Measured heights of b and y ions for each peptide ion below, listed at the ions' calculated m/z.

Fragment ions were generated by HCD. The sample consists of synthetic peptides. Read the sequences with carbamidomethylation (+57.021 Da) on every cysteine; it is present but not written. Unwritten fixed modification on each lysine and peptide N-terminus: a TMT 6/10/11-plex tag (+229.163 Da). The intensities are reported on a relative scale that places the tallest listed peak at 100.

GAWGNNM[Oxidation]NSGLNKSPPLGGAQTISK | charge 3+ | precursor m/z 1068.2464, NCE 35
287.192 15 b1+
358.229 31 b2+
376.276 27 y1+
463.308 44 y2+
544.308 21 b3+
576.392 17 y3+
600.861 9 y10++
601.330 11 b4+
649.388 44 y11++
677.440 24 y4+
715.372 14 b5+
805.498 13 y5+
829.415 18 b6+
871.532 7 y13++
876.535 9 y6+
909.970 7 b13++
928.554 7 y14++
933.557 12 y7+
953.486 14 b14++
990.578 39 y8+
1013.607 8 y16++
1057.123 3 y17++
1103.662 11 y9+
1114.144 3 y18++
1200.715 37 y10+
1297.768 100 y11+
1384.800 23 y12+
1461.674 4 b12+

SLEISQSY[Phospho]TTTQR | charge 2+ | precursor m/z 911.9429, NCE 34
175.119 46 y1+
303.178 16 y2+
317.202 48 b1+
404.225 16 y3+
430.286 37 b2+
505.273 9 y4+
559.329 100 b3+
606.321 10 y5+
672.413 57 b4+
759.445 24 b5+
849.350 6 y6+
887.504 22 b6+
936.382 17 y7+
974.536 10 b7+
1064.441 2 y8+
1151.473 30 y9+
1217.565 3 b8+
1264.557 15 y10+
1318.613 3 b9+
1393.599 5 y11+
1648.767 3 b12+

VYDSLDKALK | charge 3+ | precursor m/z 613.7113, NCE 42
329.239 87 b1+
376.276 88 y1+
459.331 100 y4++
489.360 44 y2+
492.302 24 b2+
516.845 13 y5++
560.397 44 y3+
607.329 94 b3+
616.903 66 y7++
640.369 14 b7++
674.416 23 y8++
675.887 21 b8++
694.361 20 b4+
732.429 13 b9++
755.948 48 y9++
807.445 10 b5+
922.472 55 b6+